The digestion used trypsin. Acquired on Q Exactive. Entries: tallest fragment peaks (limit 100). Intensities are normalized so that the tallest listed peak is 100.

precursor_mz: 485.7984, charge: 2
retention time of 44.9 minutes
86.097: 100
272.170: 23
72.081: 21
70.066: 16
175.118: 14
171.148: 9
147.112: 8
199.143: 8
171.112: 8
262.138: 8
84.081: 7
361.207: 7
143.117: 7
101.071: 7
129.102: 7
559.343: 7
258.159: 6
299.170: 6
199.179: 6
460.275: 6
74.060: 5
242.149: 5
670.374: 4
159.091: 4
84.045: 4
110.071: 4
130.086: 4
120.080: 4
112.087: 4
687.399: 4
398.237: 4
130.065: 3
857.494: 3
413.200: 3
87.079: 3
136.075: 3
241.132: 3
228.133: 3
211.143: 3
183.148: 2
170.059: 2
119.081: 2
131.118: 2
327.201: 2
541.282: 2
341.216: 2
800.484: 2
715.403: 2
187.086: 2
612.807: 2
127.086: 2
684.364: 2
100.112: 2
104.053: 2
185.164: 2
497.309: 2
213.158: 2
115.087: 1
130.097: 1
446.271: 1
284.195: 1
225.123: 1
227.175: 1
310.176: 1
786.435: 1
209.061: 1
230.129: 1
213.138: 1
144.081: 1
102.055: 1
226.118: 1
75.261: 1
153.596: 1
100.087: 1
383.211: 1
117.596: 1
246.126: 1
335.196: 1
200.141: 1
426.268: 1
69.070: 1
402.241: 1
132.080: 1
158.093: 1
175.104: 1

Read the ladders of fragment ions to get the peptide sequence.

Converting the precursor at m/z 485.7984 (2+) to neutral mass gives 969.582 Da.

The y-ion series, read from the C-terminus, with a start of 19.018 (water plus a proton):
y1 147.112: +128.094 = K
y2 262.138: +115.026 = D
y3 361.207: +99.069 = V
y4 460.275: +99.068 = V
y5 559.343: +99.068 = V
y6 687.399: +128.056 = Q
y7 800.484: +113.085 = L/I
y8 857.494: +57.010 = G
Remainder from the last y ion to MH+: 113.10 = L/I

In the b series, reading runs from the N-terminus and begins at a proton (1.007):
b2 171.112: +170.105 = perhaps A + V, or G + L/I (order unknown)
b3 284.195: +113.083 = L/I

Result: LGLQVVVDK, 969.586 Da (calculated). The ladders do not distinguish L from I.

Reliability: 99%
Fragment matches: 72.081 is immonium V; 84.045 is immonium Q-NH3; 84.081 is immonium K-NH3; 86.097 is immonium L/I; 101.071 is immonium Q; 129.102 is y1-H2O; 130.086 is y1-NH3; 143.117 is a2; 147.112 is y1; 171.112 is b2; 171.148 is internal VV-CO; 199.143 is internal VV; 228.133 is internal QV; 242.149 is internal LQ; 262.138 is y2; 284.195 is b3; 299.170 is internal GLQ; 327.201 is internal QVV; 335.196 is y6-H2O²⁺; 341.216 is internal LQV; 361.207 is y3; 398.237 is internal GLQV; 426.268 is internal QVVV; 460.275 is y4; 559.343 is y5; 670.374 is y6-NH3; 687.399 is y6; 800.484 is y7; 857.494 is y8